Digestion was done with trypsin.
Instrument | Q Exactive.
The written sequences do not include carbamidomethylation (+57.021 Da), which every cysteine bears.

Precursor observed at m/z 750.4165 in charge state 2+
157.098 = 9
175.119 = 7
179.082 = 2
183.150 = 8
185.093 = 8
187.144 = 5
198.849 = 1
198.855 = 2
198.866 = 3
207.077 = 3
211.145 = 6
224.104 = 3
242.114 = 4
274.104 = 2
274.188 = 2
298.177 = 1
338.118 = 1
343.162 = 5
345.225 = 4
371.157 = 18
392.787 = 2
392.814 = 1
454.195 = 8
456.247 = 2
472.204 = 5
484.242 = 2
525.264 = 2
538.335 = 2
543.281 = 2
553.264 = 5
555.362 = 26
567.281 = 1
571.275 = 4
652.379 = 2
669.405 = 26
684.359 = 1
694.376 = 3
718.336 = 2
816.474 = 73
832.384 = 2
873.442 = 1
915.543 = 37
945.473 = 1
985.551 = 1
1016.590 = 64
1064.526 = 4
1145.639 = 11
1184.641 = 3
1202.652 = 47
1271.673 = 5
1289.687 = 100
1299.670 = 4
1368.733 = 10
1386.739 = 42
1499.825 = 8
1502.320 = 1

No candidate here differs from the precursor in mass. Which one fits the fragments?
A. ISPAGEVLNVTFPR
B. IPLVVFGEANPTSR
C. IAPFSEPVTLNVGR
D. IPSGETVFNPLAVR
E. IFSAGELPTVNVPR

D, that is, IPSGETVFNPLAVR. Matched b and y ions by option: 4 for A, 4 for B, 2 for C, 17 for D and 2 for E.

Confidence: 99%
Annotated peaks: 175.119 is y1; 274.188 is y2; 345.225 is y3; 555.362 is y5; 669.405 is y6; 816.474 is y7; 915.543 is y8; 1016.590 is y9; 1145.639 is y10; 1202.652 is y11; 1289.687 is y12; 1386.739 is y13; 211.145 is b2; 298.177 is b3; 484.242 is b5; 684.359 is b7; 945.473 is b9; 538.335 is y5-NH3; 652.379 is y6-NH3; 1184.641 is y11-H2O; 1271.673 is y12-H2O; 1368.733 is y13-H2O; 567.281 is b6-H2O; 183.150 is a2; 456.247 is a5; 1499.825 is prec; 157.098 is internal PS-CO; 185.093 is internal PS; 224.104 is internal PSG-H2O; 242.114 is internal PSG; 274.104 is internal SGE; 371.157 is internal PSGE; 472.204 is internal PSGET; 571.275 is internal PSGETV